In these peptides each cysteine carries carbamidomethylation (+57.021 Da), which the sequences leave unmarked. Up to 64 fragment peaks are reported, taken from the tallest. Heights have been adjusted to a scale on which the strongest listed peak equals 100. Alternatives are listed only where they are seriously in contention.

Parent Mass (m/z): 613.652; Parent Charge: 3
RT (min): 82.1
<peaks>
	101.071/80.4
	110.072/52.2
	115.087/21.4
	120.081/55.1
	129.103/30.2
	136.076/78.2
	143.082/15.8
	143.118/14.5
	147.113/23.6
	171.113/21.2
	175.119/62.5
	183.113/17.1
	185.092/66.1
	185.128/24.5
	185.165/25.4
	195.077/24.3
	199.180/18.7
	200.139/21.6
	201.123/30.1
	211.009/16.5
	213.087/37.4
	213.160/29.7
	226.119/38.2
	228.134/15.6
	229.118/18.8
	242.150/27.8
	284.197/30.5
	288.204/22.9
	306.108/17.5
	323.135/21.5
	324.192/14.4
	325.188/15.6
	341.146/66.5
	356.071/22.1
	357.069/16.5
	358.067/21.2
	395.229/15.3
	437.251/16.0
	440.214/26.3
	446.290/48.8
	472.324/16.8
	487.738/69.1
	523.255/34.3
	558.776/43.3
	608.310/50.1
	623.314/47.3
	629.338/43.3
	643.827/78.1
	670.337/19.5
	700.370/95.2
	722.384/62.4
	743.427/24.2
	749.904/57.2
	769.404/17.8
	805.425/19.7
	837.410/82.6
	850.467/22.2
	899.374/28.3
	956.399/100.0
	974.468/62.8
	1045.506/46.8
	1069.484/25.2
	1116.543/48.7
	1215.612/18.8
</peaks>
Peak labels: 175.12 y1, 437.25 y3, 623.31 y5, 722.38 y6, 837.41 y7, 974.47 y8, 487.74 y8^2, 1045.51 y9, 523.26 y9^2, 1116.54 y10, 558.78 y10^2, 1215.61 y11, 608.31 y11^2, 643.83 y12^2, 700.37 y13^2, 749.90 y14^2, 213.09 b2, 341.15 b3, 440.21 b4, 805.43 y15-NH3^2, 195.08 b2-H2O, 323.14 b3-H2O, 185.09 a2, 115.09 internal AA-CO, 143.08 internal AA, 143.12 internal AV-CO, 171.11 internal AV, 185.13 internal LA, 185.17 internal VL-CO, 200.14 internal QV-CO, 213.16 internal VL, 226.12 internal PQ, 228.13 internal QV, 242.15 internal AVA, 284.20 internal VLA, 325.19 internal PQV, 101.07 imm Q, 110.07 imm H, 136.08 imm Y
Sequence: DPQVLAVAAHDVGEYVR [0.99]
PTMs: none
Elemental formula: C81H127N23O26
Calculated monoisotopic mass: 1837.9323 Da
Explained intensity: 71%
Cleavages seen: 13 of 16
Protein: V-type proton ATPase subunit H (ATP6V1H, Q9UI12)
Residues: 403-419
Measured neutral mass: 1837.934 Da
Stretches of unproven order: D1-P2, G13-E14, Y15-V16

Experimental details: Origin (species): Homo sapiens. Conditions of this sample: material: kidney tissue; method: LC-MS/MS, Q Exactive HF. Fragmentation = HCD.